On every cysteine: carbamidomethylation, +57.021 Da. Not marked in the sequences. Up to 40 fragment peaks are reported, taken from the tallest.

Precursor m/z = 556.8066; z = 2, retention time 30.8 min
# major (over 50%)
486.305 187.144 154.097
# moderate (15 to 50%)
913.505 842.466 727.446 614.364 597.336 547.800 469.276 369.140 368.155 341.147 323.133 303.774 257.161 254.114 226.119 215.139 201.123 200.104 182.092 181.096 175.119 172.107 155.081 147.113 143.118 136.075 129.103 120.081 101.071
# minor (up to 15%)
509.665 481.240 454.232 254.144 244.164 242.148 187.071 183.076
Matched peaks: 175.119: y1 | 486.305: y4 | 614.364: y5 | 727.446: y6 | 842.466: y7 | 913.505: y8 | 200.104: b2 | 469.276: y4-NH3 | 597.336: y5-NH3 | 182.092: b2-H2O | 183.076: b2-NH3 | 254.114: b3-NH3 | 368.155: b4-H2O | 369.140: b4-NH3 | 481.240: b5-H2O | 101.071: a1 | 172.107: a2 | 547.800: precursor-H2O++ | 187.071: internal AD | 187.144: internal TL-CO | 215.139: internal TL | 226.119: internal QP | 454.232: internal DIQP
Best hit: QAADIQPTLR [99%]
Modified residues: none | Theoretical neutral mass: 1111.5986 Da | Precursor error: +0.1 ppm | Intensity explained: 65% | Backbone bonds with an ion: 6 of 9 | Protein: GH26015p (Dmel\CG8888, Q7K3N4) | Organism: Drosophila melanogaster | Measured neutral mass: 1111.599 Da

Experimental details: Organism(s): Drosophila melanogaster. Digestion protease: trypsin. MS2 spectra: HCD, acquired on Q Exactive.